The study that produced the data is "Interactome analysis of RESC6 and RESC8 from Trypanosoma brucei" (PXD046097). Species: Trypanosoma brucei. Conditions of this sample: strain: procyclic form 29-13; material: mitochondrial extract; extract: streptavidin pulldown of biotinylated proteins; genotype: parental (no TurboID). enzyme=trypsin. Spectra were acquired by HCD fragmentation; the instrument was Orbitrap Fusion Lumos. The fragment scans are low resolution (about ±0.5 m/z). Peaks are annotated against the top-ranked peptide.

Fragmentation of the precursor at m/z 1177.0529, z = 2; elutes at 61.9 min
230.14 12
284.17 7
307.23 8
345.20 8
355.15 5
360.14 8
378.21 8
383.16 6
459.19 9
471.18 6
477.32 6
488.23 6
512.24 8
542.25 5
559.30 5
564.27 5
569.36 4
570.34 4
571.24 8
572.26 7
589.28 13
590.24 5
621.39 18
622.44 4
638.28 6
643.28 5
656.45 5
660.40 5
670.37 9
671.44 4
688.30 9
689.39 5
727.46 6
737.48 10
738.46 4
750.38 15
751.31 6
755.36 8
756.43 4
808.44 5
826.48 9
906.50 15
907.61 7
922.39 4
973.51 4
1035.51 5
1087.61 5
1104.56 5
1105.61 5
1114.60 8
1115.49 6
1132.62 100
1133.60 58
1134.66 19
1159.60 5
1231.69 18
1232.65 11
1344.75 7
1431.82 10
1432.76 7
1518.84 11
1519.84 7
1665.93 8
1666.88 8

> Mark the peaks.
y2 (307.23), y3 (378.21), y4 (477.32), y5 (564.27), y6 (621.39), y7 (750.38), y9 (906.50), y10 (1035.51), y11 (1132.62), y12 (1231.69), y13 (1344.75), y14 (1431.82), y15 (1518.84), y16 (1665.93), b2 (230.14), b3 (345.20), b5 (589.28), b6 (688.30), b8 (922.39), y3-H2O (360.14), y4-H2O (459.19), y11-H2O (1114.60), b5-H2O (571.24), b6-H2O (670.37), b10-H2O (1104.56), b10-NH3 (1105.61), a6 (660.40), b5 M+1 (590.24), y6 M+1 (622.44), b6 M+1 (689.39), y7 M+1 (751.31), y9 M+1 (907.61), y11 M+1 (1133.60), y12 M+1 (1232.65), y14 M+1 (1432.76), y15 M+1 (1519.84), y16 M+1 (1666.88)

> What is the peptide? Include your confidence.
TQDEDVFSSLVPEGVEGSVAC[+57.0215]K (almost certain)

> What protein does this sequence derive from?
Inosine-5'-monophosphate dehydrogenase (Tb05.1P6.110, Q57ZS7), residues 416 to 437.

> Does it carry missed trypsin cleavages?
It has none.

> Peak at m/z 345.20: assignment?
m/z 345.20 is labelled b3, which refers to the first 3 residues (TQD), charge 1+.